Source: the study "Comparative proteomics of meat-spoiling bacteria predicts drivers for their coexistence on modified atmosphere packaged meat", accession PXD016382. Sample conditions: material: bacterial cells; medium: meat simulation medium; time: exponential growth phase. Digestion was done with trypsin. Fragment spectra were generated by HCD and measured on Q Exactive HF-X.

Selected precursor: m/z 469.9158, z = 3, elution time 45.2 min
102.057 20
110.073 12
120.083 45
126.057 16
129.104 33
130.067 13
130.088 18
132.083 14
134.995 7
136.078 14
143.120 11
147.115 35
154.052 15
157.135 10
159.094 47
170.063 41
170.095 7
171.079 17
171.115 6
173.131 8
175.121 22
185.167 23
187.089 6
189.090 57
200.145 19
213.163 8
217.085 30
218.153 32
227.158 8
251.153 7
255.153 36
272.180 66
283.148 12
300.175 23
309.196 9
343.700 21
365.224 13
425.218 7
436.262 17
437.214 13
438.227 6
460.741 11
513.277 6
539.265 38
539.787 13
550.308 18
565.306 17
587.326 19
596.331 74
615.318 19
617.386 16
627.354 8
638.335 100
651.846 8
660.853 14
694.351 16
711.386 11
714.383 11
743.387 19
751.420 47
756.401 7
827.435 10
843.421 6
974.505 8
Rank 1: SEIREVEEAFAK
Certainty: 0.99
Competing matches: none found
Mods: none | Theoretical neutral mass: 1406.7042 Da | Precursor error: +15.2 ppm | Bond coverage: 10 of 11 | Order not shown by the fragments: R4-E5
Peak annotations:
102.06 → imm(E)
120.08 → imm(F)
129.10 → y1-H2O+
130.09 → y1-NH3+
147.12 → y1+
189.09 → a2+
217.09 → b2+
218.15 → y2+
365.22 → y3+
436.26 → y4+
539.79 → y9++
565.31 → y5+
587.33 → y10-H2O++
596.33 → y10++
615.32 → b5+
651.85 → y11-H2O++
660.85 → y11++
694.35 → y6+
714.38 → b6+
Another precursor seems to contribute: WLVNYSR/2 at m/z 469.26, with y1+ 175.12, b2+ 300.18, y3+ 425.22, y4+ 539.27, y5+ 638.34, y6+ 751.42